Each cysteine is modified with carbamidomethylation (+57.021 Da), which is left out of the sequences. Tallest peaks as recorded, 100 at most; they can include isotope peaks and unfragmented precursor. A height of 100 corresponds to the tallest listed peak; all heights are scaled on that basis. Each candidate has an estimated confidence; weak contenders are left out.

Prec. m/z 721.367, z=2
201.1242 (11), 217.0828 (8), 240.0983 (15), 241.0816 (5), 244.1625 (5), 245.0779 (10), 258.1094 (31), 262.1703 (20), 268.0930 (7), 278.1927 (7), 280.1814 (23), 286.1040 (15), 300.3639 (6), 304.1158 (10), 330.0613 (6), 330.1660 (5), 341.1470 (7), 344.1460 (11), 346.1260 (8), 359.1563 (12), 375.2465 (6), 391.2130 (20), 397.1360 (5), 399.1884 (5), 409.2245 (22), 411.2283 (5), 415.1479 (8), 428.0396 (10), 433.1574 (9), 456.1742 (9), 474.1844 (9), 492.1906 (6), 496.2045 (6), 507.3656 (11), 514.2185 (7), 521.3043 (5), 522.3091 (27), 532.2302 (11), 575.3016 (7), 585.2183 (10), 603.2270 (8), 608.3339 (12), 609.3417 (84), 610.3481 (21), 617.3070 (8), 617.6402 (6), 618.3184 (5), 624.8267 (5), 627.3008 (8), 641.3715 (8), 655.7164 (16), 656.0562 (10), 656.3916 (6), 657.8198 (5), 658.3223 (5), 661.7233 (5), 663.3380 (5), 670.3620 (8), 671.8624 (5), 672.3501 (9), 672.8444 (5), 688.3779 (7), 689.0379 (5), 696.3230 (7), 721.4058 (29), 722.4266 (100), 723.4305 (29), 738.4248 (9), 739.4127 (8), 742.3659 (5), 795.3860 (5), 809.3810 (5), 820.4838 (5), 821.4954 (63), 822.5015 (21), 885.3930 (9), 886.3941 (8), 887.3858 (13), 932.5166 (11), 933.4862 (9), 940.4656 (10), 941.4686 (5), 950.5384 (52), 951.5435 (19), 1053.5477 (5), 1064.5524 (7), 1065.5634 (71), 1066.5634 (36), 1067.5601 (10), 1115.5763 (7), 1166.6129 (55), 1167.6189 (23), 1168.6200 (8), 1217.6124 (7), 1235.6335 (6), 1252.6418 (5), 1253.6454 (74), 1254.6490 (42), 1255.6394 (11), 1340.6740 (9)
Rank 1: TSSTDEVLSLEEK(+4)
Confidence: almost certain
Chemical formula: C59H96[2H]4N14O27 | Calculated mass: 1440.7133 Da | Explained intensity: 59% | Backbone bonds with an ion: 10 of 12 | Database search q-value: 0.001 | From protein: Isoform E47 of Transcription factor E2-alpha (TCF3, P15923-2) | Residues: 528-540
Explained peaks: 201.1242 = int LS; 217.0828 = int TD; 245.0779 = int DE; 258.1094 = b3-18; 262.1703 = y2-18; 280.1814 = y2; 286.1040 = int STD-18; 304.1158 = int STD; 330.1660 = int SLE; 344.1460 = int DEV; 346.1260 = int TDE; 359.1563 = b4-18; 391.2130 = y3-18; 409.2245 = y3; 433.1574 = int STDE; 474.1844 = b5-18; 492.1906 = b5; 522.3091 = y4; 575.3016 = y10-17^2; 603.2270 = b6-18; 609.3417 = y5; 610.3481 = y5 M+1; 618.3184 = y11-18^2; 821.4954 = y7; 822.5015 = y7 M+1; 950.5384 = y8; 951.5435 = y8 M+1; 1065.5634 = y9; 1066.5634 = y9 M+1; 1067.5601 = y9 M+2; 1166.6129 = y10; 1167.6189 = y10 M+1; 1168.6200 = y10 M+2; 1235.6335 = y11-18; 1253.6454 = y11; 1254.6490 = y11 M+1; 1340.6740 = y12

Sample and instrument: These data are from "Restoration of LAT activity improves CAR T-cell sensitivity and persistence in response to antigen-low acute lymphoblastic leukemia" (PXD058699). The biological source of the sample is Homo sapiens. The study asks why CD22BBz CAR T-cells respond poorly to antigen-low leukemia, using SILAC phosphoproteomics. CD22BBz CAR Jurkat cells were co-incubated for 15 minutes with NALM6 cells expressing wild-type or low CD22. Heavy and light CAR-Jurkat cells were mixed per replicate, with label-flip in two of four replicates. Recorded for this sample: strain: Jurkat (CD22BBz CAR clone) co-incubated with NALM6; material: cells; time: 15 min co-incubation; extract: phosphopeptides (TiO2 and Fe-NTA enrichment); fraction: high pH fraction 11. Digestion protease: trypsin. The fragmentation method was HCD, and the measurements were made on Q Exactive HF-X.